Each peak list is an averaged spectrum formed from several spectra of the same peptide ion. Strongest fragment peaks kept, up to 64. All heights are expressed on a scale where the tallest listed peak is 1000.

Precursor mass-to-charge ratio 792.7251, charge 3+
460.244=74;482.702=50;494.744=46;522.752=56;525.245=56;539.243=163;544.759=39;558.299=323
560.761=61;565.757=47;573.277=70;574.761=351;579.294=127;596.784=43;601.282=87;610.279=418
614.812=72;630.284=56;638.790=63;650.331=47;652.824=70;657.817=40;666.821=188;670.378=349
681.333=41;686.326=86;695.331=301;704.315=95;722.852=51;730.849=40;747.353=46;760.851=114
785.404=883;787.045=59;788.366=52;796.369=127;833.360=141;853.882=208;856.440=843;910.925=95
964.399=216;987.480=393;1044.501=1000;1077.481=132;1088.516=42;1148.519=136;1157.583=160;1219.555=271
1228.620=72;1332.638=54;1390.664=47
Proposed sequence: VDKETMEMLAALGMADLPGVER (very high)
Mods: none
Formula: C100H170N26O34S3
Calculated monoisotopic mass: 2375.1535 Da
Matched intensity: 84%
Cleavages seen: 13 of 21
Identified fragments:
460.244=74 y4;482.702=50 b8(2+);494.744=46 unassigned;522.752=56 y10(2+);525.245=56 unassigned;539.243=163 b9(2+);544.759=39 unassigned;558.299=323 unassigned
560.761=61 unassigned;565.757=47 b10-H2O(2+);573.277=70 b5;574.761=351 b10(2+);579.294=127 y11(2+);596.784=43 unassigned;601.282=87 unassigned;610.279=418 b11(2+)
614.812=72 y12(2+);630.284=56 unassigned;638.790=63 unassigned;650.331=47 y13(2+);652.824=70 unassigned;657.817=40 b12-H2O(2+);666.821=188 b12(2+);670.378=349 y6
681.333=41 unassigned;686.326=86 unassigned;695.331=301 b13(2+);704.315=95 b6;722.852=51 unassigned;730.849=40 unassigned;747.353=46 unassigned;760.851=114 b14(2+)
785.404=883 y7;787.045=59 precursor-NH3(3+);788.366=52 unassigned;796.369=127 b15(2+);833.360=141 b7;853.882=208 b16(2+);856.440=843 y8;910.925=95 unassigned
964.399=216 b8;987.480=393 y9;1044.501=1000 y10;1077.481=132 b9;1088.516=42 unassigned;1148.519=136 b10;1157.583=160 y11;1219.555=271 b11
1228.620=72 y12;1332.638=54 b12;1390.664=47 unassigned

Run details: Origin (species): Zea mays. Precursor fragmentation: CID.